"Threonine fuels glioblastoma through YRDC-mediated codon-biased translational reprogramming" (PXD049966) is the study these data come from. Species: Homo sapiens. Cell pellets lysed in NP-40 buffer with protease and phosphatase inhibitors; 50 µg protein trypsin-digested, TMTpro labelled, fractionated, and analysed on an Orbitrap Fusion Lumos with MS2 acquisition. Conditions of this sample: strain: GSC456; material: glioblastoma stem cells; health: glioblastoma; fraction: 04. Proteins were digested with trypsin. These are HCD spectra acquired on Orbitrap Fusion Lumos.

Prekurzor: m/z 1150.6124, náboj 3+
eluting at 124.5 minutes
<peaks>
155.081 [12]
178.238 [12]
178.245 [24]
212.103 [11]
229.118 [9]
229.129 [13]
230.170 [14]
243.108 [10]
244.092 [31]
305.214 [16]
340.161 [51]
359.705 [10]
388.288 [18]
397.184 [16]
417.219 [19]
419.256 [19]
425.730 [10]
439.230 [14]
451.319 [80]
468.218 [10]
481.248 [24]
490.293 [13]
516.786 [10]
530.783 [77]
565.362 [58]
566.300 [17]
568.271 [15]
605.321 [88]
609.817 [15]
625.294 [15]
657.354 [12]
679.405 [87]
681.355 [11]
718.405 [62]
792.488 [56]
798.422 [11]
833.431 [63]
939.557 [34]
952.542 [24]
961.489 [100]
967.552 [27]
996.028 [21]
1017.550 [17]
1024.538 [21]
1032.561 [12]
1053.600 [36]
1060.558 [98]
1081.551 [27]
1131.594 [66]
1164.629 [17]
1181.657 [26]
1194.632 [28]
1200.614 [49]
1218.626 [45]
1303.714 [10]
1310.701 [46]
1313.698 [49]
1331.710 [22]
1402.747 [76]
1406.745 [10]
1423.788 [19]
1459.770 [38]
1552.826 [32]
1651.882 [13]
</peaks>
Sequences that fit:
1) [TMTpro]-NADIDQVASLAGPGGQVEIEQNFLNNK[TMTpro] (confidence 99%)
Molecular formula: C137[13C]14H243N37[15N]4O50 | Precursor error: +2.0 ppm | Observed mass: 3448.815 Da
Peak assignments:
155.081: int GP
212.103: int GPG
229.118: int DI
243.108: int QN
244.092: int DQ
305.214: intact tag
340.161: int PGGQ
419.256: b1+
439.230: int PGGQV
451.319: y1+
490.293: b2+
565.362: y2+
568.271: int PGGQVE
605.321: b3+
679.405: y3+
718.405: b4+
792.488: y4+
833.431: b5+
939.557: y5+
961.489: b6+
996.028: y15++
1024.538: y16++
1032.561: a7+
1053.600: y6+
1060.558: b7+
1131.594: b8+
1164.629: y7-NH3+
1181.657: y7+
1200.614: b9-H2O+
1218.626: b9+
1303.714: a10+
1310.701: y8+
1313.698: b10-H2O+
1331.710: b10+
1402.747: b11+
1423.788: y9+
1459.770: b12+
1552.826: y10+
1651.882: y11+